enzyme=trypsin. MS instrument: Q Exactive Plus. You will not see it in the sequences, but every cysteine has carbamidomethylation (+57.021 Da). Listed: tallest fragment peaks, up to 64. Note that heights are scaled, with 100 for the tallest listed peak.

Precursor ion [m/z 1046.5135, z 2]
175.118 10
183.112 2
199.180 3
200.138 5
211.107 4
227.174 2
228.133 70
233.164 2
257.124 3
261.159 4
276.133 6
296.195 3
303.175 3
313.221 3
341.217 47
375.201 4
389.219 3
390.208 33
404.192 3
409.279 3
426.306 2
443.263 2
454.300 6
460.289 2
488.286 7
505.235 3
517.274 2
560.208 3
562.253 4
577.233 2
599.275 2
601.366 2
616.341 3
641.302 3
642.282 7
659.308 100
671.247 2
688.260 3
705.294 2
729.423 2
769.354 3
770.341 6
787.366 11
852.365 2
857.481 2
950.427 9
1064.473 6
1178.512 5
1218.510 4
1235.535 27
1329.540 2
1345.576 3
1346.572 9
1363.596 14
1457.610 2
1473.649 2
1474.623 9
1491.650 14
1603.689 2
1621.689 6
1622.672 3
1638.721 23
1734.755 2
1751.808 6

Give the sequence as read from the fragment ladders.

In neutral form, the 2+ precursor at m/z 1046.5135 has a mass of 2091.012 Da.

y series, reading in from the C-terminus, initial value water plus a proton (19.018):
y1 175.118: +156.100 = R
y2 303.175: +128.057 = Q
y3 390.208: +87.033 = S
y4 505.235: +115.027 = D
y5 562.253: +57.018 = G
y6 659.308: +97.055 = P
y7 787.366: +128.058 = Q
y8 950.427: +163.061 = Y
y9 1064.473: +114.046 = N
y10 1178.512: +114.039 = N
y11 1235.535: +57.023 = G
y12 1363.596: +128.061 = Q
y13 1491.650: +128.054 = Q
y14 1638.721: +147.071 = F
y15 1751.808: +113.087 = L/I
Delta mass, final y ion to intact peptide (MH+): 340.21 = an open gap

From the N-terminus, the b series, with one proton (1.007) as its origin:
b2 228.133: +227.126 = a gap that fits A + R, or L/I + N, or Q + V (order open)
b3 341.217: +113.084 = L/I
b4 454.300: +113.083 = L/I
b5 601.366: +147.066 = F
b6 729.423: +128.057 = Q
b7 857.481: +128.058 = Q

Combined: <227.126>LLFQQGNNYQPGDSQR. These steps give only the mass of each gap. Leu and Ile weigh the same, so both are written L.

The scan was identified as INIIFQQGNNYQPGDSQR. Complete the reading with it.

IN weighs 227.127, for the gap of 227.126.
Whole peptide: calculated 2091.013 Da, measured 2091.012.

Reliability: almost certain
Assigned peaks:
175.12: y1+
199.18: II-CO internal
200.14: a2+
211.11: b2-NH3+
227.17: II internal
228.13: b2+
233.16: IF-CO internal
257.12: QQ internal
261.16: IF internal
276.13: FQ internal
303.18: y2+
313.22: a3+
341.22: b3+
389.22: IFQ internal
390.21: y3+
404.19: FQQ internal
426.31: a4+
454.30: b4+
488.29: NIIF internal
505.24: y4+
517.27: IFQQ internal
562.25: y5+
601.37: b5+
641.30: y6-H2O+
642.28: y6-NH3+
659.31: y6+
729.42: b6+
769.35: y7-H2O+
770.34: y7-NH3+
787.37: y7+
857.48: b7+
950.43: y8+
1064.47: y9+
1178.51: y10+
1218.51: y11-NH3+
1235.54: y11+
1345.58: y12-H2O+
1346.57: y12-NH3+
1363.60: y12+
1473.65: y13-H2O+
1474.62: y13-NH3+
1491.65: y13+
1621.69: y14-NH3+
1638.72: y14+
1751.81: y15+